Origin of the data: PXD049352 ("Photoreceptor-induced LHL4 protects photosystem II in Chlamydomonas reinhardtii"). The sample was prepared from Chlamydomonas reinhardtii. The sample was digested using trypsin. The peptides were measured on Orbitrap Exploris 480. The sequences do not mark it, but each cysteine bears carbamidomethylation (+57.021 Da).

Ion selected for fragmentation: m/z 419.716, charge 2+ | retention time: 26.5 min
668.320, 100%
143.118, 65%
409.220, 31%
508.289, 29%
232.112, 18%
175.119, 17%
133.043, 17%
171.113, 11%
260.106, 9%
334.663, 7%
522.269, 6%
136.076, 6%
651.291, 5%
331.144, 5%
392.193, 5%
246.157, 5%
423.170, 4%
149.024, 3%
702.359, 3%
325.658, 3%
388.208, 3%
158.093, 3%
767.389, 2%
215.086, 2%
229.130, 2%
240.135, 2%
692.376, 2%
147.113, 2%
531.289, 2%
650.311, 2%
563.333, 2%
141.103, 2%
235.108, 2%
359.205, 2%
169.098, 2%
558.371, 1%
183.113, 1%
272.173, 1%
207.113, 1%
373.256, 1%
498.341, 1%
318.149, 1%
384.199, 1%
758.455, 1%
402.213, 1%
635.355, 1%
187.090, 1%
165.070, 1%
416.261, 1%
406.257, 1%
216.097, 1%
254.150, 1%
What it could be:
1) AVCVYAR | 0.99
Modified residues: only the fixed ones; Formula: C36H59N11O10S; Monoisotopic mass: 837.4167 Da; Explained intensity: 86%; Protein's organism: Chlamydomonas reinhardtii; Precursor neutral mass: 837.417 Da
Labelled peaks: y5 668.320, a2 143.118, y3 409.220, y4 508.289, int VC-CO 232.112, y1 175.119, Imm-C(cam) 133.043, b2 171.113, int VC 260.106, y5++ 334.663, Imm-Y 136.076, y5-NH3 651.291, b3 331.144, y3-NH3 392.193, y2 246.157, int CVY 423.170, y1-NH3 158.093, y6 767.389, y2-NH3 229.130, int YA 235.108, int YA-CO 207.113, y6++ 384.199